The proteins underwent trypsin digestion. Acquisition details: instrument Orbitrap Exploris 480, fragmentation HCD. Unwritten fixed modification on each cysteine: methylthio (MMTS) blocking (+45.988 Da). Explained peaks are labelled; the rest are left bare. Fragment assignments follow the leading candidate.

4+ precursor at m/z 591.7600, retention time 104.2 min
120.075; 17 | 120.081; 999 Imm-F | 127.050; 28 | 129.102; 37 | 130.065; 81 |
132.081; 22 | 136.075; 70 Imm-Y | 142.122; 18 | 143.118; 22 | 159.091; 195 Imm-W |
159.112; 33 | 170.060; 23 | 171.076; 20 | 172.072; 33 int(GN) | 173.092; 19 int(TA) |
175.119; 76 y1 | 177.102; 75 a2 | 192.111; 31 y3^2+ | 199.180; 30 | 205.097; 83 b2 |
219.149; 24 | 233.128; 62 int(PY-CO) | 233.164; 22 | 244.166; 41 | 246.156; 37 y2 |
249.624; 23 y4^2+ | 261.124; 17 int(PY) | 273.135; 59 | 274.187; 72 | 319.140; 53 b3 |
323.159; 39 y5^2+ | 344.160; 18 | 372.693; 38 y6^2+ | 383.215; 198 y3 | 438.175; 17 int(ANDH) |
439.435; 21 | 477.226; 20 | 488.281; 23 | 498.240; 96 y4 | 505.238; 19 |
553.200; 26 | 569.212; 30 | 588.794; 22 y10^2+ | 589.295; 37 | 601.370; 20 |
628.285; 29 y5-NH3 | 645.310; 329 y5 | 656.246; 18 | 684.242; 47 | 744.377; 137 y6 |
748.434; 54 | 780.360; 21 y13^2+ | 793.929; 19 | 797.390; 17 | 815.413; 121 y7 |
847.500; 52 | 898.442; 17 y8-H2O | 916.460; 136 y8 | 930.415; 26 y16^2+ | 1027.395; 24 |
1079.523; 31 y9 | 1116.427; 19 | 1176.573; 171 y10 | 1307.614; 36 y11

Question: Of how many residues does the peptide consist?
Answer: 20 residues.

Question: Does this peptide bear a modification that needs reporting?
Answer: No modifications to list.

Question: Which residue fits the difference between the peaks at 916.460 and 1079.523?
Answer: Measured gap 163.063 versus residue mass 163.063: a match to tyrosine (Y).

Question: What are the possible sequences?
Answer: FGNWDANDHMPYTAVFDHAR, probability 99%

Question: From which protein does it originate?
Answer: RIN4 pathogenic type III effector avirulence factor Avr cleavage site domain-containing protein (AXG93_4689s1490, A0A176WMZ1), residues 10 to 29 (other genes whose proteins hold it: 1).

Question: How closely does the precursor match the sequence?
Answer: The theoretical value, m/z 591.7617, yields a relative error of -2.9 ppm.

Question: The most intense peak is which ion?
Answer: What appears at m/z 120.081 is Imm-F, namely the immonium ion of phenylalanine.